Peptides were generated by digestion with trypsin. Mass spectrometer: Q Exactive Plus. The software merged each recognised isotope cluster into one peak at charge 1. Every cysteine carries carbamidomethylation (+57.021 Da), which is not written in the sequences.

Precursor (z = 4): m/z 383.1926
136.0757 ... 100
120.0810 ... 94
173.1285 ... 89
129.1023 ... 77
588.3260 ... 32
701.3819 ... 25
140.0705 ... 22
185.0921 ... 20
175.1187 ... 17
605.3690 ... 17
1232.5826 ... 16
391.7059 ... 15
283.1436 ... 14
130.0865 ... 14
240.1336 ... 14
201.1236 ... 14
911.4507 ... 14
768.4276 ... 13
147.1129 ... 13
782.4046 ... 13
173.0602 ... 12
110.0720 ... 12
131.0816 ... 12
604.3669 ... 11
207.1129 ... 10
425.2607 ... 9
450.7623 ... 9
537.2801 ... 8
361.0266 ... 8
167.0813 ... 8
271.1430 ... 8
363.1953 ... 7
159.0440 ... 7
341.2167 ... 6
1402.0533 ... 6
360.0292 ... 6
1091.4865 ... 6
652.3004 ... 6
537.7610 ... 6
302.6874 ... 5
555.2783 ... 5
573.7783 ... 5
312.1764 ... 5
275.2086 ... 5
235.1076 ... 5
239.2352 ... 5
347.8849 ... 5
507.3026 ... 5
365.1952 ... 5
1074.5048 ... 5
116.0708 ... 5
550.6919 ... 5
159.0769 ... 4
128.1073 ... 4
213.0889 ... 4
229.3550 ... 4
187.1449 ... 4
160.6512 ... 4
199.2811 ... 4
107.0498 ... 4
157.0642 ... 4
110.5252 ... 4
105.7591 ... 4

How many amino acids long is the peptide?
13 residues.

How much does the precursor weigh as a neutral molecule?
From (m/z − 1.00728) × 4 we get 1528.741 Da.

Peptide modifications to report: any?
None.

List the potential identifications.
TVPSAYEGHYLHR
Estimated confidence: secure
Next best: -

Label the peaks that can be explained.
110.0720 [imm(H)], 136.0757 [imm(Y)], 173.1285 [a2], 175.1187 [y1], 201.1236 [b2], 312.1764 [y2], 363.1953 [y5++], 391.7059 [y6++], 425.2607 [y3], 537.7610 [y8++], 588.3260 [y4], 782.4046 [y6], 911.4507 [y7], 1074.5048 [y8], 1232.5826 [y10]

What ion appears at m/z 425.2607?
The peak at m/z 425.2607 belongs to y3, i.e. the last 3 residues (LHR), charge 1+.

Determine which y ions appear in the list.
y1, y2, y3, y4, y5, y6, y7, y8 and y10.

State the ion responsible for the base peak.
The peak at m/z 136.0757 is imm(Y): the immonium ion of tyrosine.

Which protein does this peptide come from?
Peptidase M14 domain-containing protein (BKM63_14000, A0A1J7CJ84), residues 441 to 453 (shared; other genes: 1).